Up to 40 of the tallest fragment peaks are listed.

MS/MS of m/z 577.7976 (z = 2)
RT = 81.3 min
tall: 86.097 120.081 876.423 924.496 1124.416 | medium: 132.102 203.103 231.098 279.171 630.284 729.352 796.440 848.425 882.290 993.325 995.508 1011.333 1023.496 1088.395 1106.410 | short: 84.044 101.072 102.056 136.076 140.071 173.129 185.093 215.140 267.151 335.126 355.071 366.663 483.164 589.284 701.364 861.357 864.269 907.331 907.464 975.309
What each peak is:
| m/z | ion |
|---|---|
| 132.10 | y1 +I |
| 279.17 | y2 +F |
| 796.44 | y6 |
| 924.50 | y7 +Q |
| 231.10 | b2 +TE |
| 630.28 | b5 +QDR |
| 729.35 | b6 +V |
| 876.42 | b7 +F |
| 1023.50 | b8 +F |
| 907.46 | y7-NH3 |
| 203.10 | a2 |
| 701.36 | a6 |
| 848.43 | a7 |
| 84.04 | imm. E-H2O |
| 86.10 | imm. L/I |
| 101.07 | imm. Q |
| 102.06 | imm. E |
| 120.08 | imm. F |
Suggested sequence: TEQDRVFFI
Confidence: 0.99
PTMs: none
Calculated monoisotopic mass: 1153.5768 Da
Share of listed intensity explained: 62%
Source protein: Clusterin-associated protein 1 (CLUAP1, Q96AJ1)
Protein positions: 58-66
Species: Homo sapiens

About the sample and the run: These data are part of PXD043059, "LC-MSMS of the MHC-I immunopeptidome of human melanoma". Sample source (organism): Homo sapiens. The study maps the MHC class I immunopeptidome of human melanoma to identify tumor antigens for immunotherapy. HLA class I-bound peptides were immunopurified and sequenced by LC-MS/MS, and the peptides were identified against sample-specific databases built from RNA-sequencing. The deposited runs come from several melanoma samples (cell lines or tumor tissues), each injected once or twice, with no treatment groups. Sample conditions: extract: MHC class I immunoprecipitated peptides. The spectra come from peptides that were not subjected to protease digestion. Which instrument? orbitrap.